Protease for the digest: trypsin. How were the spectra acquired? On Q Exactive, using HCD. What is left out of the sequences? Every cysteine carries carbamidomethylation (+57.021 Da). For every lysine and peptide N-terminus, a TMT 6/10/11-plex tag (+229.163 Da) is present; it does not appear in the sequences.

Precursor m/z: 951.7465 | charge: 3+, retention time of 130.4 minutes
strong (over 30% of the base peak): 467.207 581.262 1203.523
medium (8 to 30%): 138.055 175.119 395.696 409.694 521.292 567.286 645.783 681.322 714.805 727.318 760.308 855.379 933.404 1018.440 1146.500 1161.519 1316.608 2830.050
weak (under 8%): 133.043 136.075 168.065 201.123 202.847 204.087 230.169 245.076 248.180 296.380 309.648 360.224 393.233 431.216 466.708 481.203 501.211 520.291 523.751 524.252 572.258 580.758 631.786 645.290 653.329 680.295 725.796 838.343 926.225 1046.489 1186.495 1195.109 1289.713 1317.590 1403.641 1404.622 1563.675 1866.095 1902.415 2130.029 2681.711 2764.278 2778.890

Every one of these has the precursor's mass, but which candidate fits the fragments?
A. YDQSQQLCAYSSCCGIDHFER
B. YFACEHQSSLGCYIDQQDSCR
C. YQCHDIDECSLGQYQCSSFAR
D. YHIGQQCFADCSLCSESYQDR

Answer: C

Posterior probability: 99%
Peaks accounted for:
- 175.12: y1
- 567.29: y5
- 727.32: y6
- 855.38: y7
- 1018.44: y8
- 1146.50: y9
- 1203.52: y10
- 1316.61: y11
- 1403.64: y12
- 1563.68: y13
- 393.23: b1
- 521.29: b2
- 681.32: b3
- 409.69: b4 2+
- 933.40: b5
- 467.21: b5 2+
- 1046.49: b6
- 523.75: b6 2+
- 1161.52: b7
- 581.26: b7 2+
- 645.78: b8 2+
- 725.80: b9 2+
- 838.34: y7-NH3
- 501.21: y8-NH3 2+
- 1186.50: y10-NH3
- 572.26: b7-H2O 2+
- 760.31: b10-H2O 2+
- 653.33: a3
- 201.12: internal SL
- 245.08: internal DE
- 481.20: internal HDID
- 133.04: immonium C(cam)
- 136.08: immonium Y
- 230.17: cleaved tag
- 524.25: b6 2+ iso1